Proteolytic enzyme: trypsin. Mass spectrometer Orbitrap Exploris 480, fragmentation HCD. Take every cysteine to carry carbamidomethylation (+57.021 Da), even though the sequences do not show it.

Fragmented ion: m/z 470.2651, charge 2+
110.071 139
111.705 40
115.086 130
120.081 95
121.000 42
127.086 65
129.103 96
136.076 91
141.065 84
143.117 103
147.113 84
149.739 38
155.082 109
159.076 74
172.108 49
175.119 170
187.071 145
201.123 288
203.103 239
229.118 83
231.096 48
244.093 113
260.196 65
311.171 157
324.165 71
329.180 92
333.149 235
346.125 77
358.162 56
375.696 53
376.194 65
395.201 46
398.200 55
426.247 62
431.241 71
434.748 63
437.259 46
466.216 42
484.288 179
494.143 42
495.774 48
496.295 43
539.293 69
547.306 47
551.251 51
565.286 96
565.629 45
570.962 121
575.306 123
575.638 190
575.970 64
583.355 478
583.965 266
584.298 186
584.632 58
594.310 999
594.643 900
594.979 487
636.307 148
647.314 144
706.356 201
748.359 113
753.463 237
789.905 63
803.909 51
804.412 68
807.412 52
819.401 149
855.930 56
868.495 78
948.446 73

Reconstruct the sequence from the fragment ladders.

From precursor m/z 470.2651 and charge 2+, the neutral mass comes to 938.516 Da.

y series, read from the C-terminus, beginning at water plus a proton (19.018):
y1 147.113: +128.095 = K
y2 260.196: +113.083 = L/I
y4 484.288: +224.092 = a gap (could be H + S, in either order)
y5 583.355: +99.067 = V
y7 753.463: +170.108 = a gap (could be A + V, or G + L/I, in either order)
y8 868.495: +115.032 = D
What remains between the final y ion and the whole peptide (MH+)? 71.03 = A

b fragments, read from the N-terminus, starting with one proton (1.007):
b 187.071: +186.064 = a gap (could be W, or A + D, or E + G, in either order)
b 244.093: +57.022 = G

b 244.093 plus y 583.355 differs from the neutral mass plus two protons by 113.08 = L/I

Putting the steps together: ADGLV{224.092}LK. This is not a full sequence. Any L could be I.

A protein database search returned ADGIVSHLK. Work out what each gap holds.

SH weighs 224.091, for the gap of 224.092.
Its calculated mass is 938.519 Da, and the precursor gives 938.516.

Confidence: 99%
Matched peaks: imm(H) (110.07), y1-H2O (129.10), y1 (147.11), a2 (159.08), b2 (187.07), b3 (244.09), y2 (260.20), y8^2+ (434.75), y4 (484.29), y5 (583.36), y7 (753.46), y8 (868.50)